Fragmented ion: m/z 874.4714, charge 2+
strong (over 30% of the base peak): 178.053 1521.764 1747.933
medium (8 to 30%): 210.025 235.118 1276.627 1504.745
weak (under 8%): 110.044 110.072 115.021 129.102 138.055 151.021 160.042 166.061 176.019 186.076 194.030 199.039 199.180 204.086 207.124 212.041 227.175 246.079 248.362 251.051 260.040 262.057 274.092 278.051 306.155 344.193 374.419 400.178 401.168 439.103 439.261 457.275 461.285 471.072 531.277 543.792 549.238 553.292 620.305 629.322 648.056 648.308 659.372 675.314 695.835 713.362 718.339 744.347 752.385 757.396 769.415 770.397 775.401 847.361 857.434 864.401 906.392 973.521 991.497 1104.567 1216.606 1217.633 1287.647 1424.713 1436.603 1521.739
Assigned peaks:
mz,ion
531.277,y5
659.372,y6
973.521,y9
1216.606,y11
1287.647,y12
1424.713,y13
1521.764,y14
227.175,b2
461.285,b4
775.401,b7
400.178,y4-H2O
401.168,y4-NH3
769.415,y7-H2O
770.397,y7-NH3
1504.745,y14-NH3
752.385,y14-H2O(2+)
757.396,b7-H2O
857.434,b8-NH3
199.180,a2
1747.933,precursor
306.155,int(PHA)
344.193,int(SQK)
457.275,int(SQKI)
549.238,int(PHANE)
648.308,int(PHANEV)
110.072,imm. H
Peptide call: LLPHANEVSQKIGDNL, probability 90%
Modifications: none | Molecular formula: C76H126N22O25 | Calculated monoisotopic mass: 1746.9264 Da | Precursor error: +1.0 ppm | Intensity explained: 57% | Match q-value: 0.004 | From protein: Apolipoprotein A-IV (APOA4, P06727) | Residues: 113-128 | Residues whose order the peaks leave open: N6-E7, V8-Q10, I12-L16

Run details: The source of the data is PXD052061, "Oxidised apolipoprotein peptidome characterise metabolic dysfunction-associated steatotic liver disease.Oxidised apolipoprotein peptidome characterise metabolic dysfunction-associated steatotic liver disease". The biological material was derived from Homo sapiens. Experimental condition: material: serum. No digest: the peptides were measured without adding a protease. Instrument = Q Exactive.